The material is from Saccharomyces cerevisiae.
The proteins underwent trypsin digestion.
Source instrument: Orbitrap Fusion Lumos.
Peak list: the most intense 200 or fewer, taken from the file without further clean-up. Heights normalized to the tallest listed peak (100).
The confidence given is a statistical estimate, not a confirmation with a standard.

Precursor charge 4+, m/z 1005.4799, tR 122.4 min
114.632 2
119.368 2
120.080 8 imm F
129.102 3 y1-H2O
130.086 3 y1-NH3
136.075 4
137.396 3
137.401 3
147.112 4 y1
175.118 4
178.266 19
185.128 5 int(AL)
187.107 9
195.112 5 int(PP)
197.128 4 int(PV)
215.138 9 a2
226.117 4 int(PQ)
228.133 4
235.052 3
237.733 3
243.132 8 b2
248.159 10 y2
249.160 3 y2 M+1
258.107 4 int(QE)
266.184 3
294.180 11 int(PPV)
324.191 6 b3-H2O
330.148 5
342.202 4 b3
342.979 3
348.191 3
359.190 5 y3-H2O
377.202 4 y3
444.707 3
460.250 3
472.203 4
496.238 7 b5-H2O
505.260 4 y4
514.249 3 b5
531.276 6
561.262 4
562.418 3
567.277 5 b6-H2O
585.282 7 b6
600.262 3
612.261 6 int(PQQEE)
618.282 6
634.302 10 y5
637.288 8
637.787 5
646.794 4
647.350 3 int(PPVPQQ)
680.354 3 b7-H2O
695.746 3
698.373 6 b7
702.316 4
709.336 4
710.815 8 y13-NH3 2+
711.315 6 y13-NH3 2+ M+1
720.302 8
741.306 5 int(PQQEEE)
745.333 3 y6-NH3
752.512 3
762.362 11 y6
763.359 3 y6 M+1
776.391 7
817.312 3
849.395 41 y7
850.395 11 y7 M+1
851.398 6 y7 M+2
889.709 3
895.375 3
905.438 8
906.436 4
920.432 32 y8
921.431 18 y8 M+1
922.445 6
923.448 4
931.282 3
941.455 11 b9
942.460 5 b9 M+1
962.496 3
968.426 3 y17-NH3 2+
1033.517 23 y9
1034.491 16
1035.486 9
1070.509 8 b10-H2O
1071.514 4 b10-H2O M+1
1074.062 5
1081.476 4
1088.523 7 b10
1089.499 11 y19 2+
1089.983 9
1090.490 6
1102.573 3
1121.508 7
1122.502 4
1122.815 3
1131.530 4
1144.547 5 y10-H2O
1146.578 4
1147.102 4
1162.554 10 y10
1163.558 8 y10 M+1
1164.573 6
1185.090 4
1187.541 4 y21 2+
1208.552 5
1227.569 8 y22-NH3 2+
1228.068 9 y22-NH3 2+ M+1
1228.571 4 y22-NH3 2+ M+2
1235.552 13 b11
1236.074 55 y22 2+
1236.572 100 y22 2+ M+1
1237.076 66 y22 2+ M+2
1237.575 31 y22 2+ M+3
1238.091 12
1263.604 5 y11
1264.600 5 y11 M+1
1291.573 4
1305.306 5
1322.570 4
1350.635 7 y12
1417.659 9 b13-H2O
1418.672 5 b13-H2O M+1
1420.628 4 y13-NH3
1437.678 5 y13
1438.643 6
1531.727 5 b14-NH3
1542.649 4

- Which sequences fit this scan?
  ELVGDALDQFM(ox)ISLPPVPQQEEESSTELASQEQETK
Conf.: 99%

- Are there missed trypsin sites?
  Missed cleavages: none.

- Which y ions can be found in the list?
  y1, y2, y3, y4, y5, y6, y7, y8, y9, y10, y11, y12, y13, y19, y21 and y22.

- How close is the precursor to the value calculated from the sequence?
  Using the theoretical m/z of 1005.4795, one obtains an error of +0.4 ppm.